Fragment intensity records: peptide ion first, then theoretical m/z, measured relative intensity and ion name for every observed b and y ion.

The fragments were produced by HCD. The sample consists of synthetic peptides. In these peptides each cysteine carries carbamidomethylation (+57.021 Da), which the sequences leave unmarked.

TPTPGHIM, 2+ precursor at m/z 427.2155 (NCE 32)
(150.058 12) "y1" | (199.108 54) "b2" | (263.142 10) "y2"
(277.641 22) "y5^2" | (296.148 7) "b6^2" | (300.155 8) "b3"
(328.165 2) "y6^2" | (352.690 2) "b7^2" | (376.692 21) "y7^2"
(400.201 17) "y3" | (454.230 3) "b5" | (457.223 12) "y4"
(554.276 100) "y5" | (591.289 16) "b6" | (655.323 33) "y6"
(752.376 4) "y7"

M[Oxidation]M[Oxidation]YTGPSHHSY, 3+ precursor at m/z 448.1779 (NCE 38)
(182.081 92) "y1" | (269.113 45) "y2" | (272.119 5) "y4^2"
(295.078 46) "b2" | (364.162 36) "y6^2" | (392.672 25) "y7^2"
(406.172 100) "y3" | (443.196 9) "y8^2" | (458.141 11) "b3"
(469.181 7) "b8^2" | (543.231 29) "y4" | (559.189 5) "b4"
(616.211 9) "b5" | (630.263 39) "y5" | (727.316 22) "y6"
(784.337 28) "y7" | (885.385 17) "y8"

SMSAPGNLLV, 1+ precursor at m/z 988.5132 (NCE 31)
(474.202 2) "b5" | (612.372 100) "y6" | (645.266 3) "b7"
(683.409 10) "y7" | (758.350 22) "b8" | (871.434 14) "b9"

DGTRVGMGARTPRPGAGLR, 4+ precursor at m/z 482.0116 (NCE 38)
(173.056 9) "b2" | (175.119 80) "y1" | (274.103 4) "b3"
(285.672 27) "y6^2" | (288.203 4) "y2" | (293.651 4) "b6^2"
(345.224 18) "y3" | (384.563 4) "y11^3" | (403.571 8) "y12^3"
(412.248 39) "y8^2" | (416.262 23) "y4" | (430.204 15) "b4"
(447.251 5) "y13^3" | (452.570 18) "b13^3" | (462.772 37) "y9^2"
(466.258 68) "y14^3" | (473.283 53) "y5" | (499.281 82) "y15^3"
(501.251 12) "b10^2" | (529.273 7) "b5" | (546.615 27) "b17^3"
(551.775 10) "b11^2" | (570.336 100) "y6" | (584.997 4) "y17^3"
(586.294 30) "b6" | (774.356 7) "b8"

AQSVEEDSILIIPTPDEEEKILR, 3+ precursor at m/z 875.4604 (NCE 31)
(175.119 6) "y1" | (200.103 18) "b2" | (287.135 34) "b3"
(288.203 3) "y2" | (386.203 13) "b4" | (401.287 2) "y3"
(515.246 5) "b5" | (529.382 4) "y4" | (564.798 38) "y9^2"
(615.322 7) "y10^2" | (644.289 2) "b6" | (658.425 2) "y5"
(663.849 41) "y11^2" | (720.391 26) "y12^2" | (759.316 4) "b7"
(846.348 4) "b8" | (916.510 6) "y7" | (959.432 8) "b9"
(1072.516 8) "b10" | (1128.589 23) "y9" | (1185.600 3) "b11"
(1229.637 4) "y10" | (1326.690 100) "y11" | (1439.774 19) "y12"
(1552.858 5) "y13"

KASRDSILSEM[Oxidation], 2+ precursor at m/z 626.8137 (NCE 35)
(166.053 100) "y1" | (200.139 7) "b2" | (295.096 6) "y2"
(323.169 1) "b6^2" | (379.711 3) "b7^2" | (382.128 8) "y3"
(436.253 5) "b8^2" | (443.272 2) "b4" | (479.769 5) "b9^2"
(495.212 3) "y4" | (544.291 10) "b10^2" | (558.299 3) "b5"
(608.296 1) "y5" | (645.331 2) "b6" | (758.416 11) "b7"
(871.500 18) "b8" | (958.532 6) "b9" | (1087.574 12) "b10"
(1124.525 2) "y10"

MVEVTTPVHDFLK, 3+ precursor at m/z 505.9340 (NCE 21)
(147.113 12) "y1" | (231.116 30) "b2" | (360.159 5) "b3"
(428.240 15) "y7^2" | (478.764 8) "y8^2" | (497.755 6) "b9^2"
(529.287 17) "y9^2" | (578.822 23) "y10^2" | (643.343 100) "y11^2"
(659.351 14) "y5" | (692.877 31) "y12^2" | (855.472 14) "y7"

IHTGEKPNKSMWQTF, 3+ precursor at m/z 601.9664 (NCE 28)
(166.086 47) "y1" | (251.150 100) "b2" | (267.134 66) "y2"
(352.198 14) "b3" | (395.193 4) "y3" | (409.219 1) "b4"
(521.245 2) "y8^2" | (538.262 11) "b5" | (569.771 3) "y9^2"
(612.314 6) "b11^2" | (633.819 1) "y10^2" | (666.357 5) "b6"
(698.340 1) "y11^2" | (705.353 9) "b12^2" | (726.851 4) "y12^2"
(769.383 23) "b13^2" | (777.375 20) "y13^2" | (819.906 5) "b14^2"
(845.904 5) "y14^2" | (877.453 1) "b8" | (1041.482 1) "y8"
(1138.535 5) "y9"

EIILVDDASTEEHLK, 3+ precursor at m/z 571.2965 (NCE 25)
(147.113 9) "y1" | (243.134 21) "b2" | (260.197 4) "y2"
(356.218 7) "b3" | (397.256 3) "y3" | (457.733 4) "y8^2"
(469.302 3) "b4" | (515.246 9) "y9^2" | (526.298 20) "y4"
(572.759 53) "y10^2" | (622.294 100) "y11^2" | (655.341 7) "y5"
(678.836 83) "y12^2" | (735.378 43) "y13^2" | (756.389 7) "y6"
(914.458 7) "y8" | (1029.485 7) "y9" | (1144.512 16) "y10"
(1243.580 8) "y11"

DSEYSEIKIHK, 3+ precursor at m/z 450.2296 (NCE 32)
(147.113 32) "y1" | (203.066 40) "b2" | (263.179 2) "y4^2"
(284.172 27) "y2" | (319.721 14) "y5^2" | (332.109 5) "b3"
(384.242 5) "y6^2" | (397.256 20) "y3" | (427.758 58) "y7^2"
(509.290 100) "y8^2" | (525.351 28) "y4" | (573.811 40) "y9^2"
(617.327 16) "y10^2" | (638.435 21) "y5" | (767.477 13) "y6"
(854.509 32) "y7" | (1017.573 4) "y8"

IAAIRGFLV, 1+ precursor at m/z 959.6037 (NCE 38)
(185.128 76) "b2" | (231.170 6) "y2" | (256.166 100) "b3"
(369.250 9) "b4" | (525.351 38) "b5" | (582.372 7) "b6"
(591.361 10) "y5" | (704.445 3) "y6" | (729.441 5) "b7"
(775.482 4) "y7" | (842.525 9) "b8"

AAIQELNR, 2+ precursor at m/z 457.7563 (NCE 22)
(143.081 15) "b2" | (175.119 26) "y1" | (256.166 23) "b3"
(289.162 10) "y2" | (330.177 18) "y5^2" | (384.224 8) "b4"
(386.719 97) "y6^2" | (402.246 20) "y3" | (422.238 8) "y7^2"
(513.267 9) "b5" | (531.289 64) "y4" | (626.351 2) "b6"
(659.347 100) "y5" | (740.394 1) "b7" | (772.431 28) "y6"
(843.468 3) "y7"